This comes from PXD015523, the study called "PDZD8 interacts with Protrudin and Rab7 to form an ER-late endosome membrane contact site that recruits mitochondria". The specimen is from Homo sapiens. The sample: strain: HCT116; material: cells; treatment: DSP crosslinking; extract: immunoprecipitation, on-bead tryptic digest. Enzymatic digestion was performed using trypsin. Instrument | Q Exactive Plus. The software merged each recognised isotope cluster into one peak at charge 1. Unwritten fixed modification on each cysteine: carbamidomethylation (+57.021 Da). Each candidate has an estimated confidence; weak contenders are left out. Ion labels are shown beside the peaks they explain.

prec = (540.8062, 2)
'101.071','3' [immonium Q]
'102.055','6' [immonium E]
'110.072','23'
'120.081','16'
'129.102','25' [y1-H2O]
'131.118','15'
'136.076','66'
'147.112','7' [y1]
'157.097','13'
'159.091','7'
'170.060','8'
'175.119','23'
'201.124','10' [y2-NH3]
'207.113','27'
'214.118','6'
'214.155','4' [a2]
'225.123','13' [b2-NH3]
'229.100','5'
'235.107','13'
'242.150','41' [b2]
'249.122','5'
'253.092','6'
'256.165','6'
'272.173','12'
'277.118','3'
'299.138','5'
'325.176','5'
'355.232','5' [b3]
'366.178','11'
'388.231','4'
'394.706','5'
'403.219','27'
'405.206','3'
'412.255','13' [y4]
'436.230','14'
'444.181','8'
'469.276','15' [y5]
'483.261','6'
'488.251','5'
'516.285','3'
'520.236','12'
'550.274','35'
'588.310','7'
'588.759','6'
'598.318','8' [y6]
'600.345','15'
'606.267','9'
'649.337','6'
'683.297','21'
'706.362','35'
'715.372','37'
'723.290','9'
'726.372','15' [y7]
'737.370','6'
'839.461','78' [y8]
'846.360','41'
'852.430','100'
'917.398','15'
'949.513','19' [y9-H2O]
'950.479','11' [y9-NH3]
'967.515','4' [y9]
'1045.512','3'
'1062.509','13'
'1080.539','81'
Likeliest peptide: IQLQEGPPAK
P(correct): 0.99
Mods: none; Calculated monoisotopic mass: 1079.5975 Da; Intensity explained: 26%; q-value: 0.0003; Protein: Isoform 3 of Oxysterol-binding protein-related protein 6 (OSBPL6, Q9BZF3-3); Location: 305-314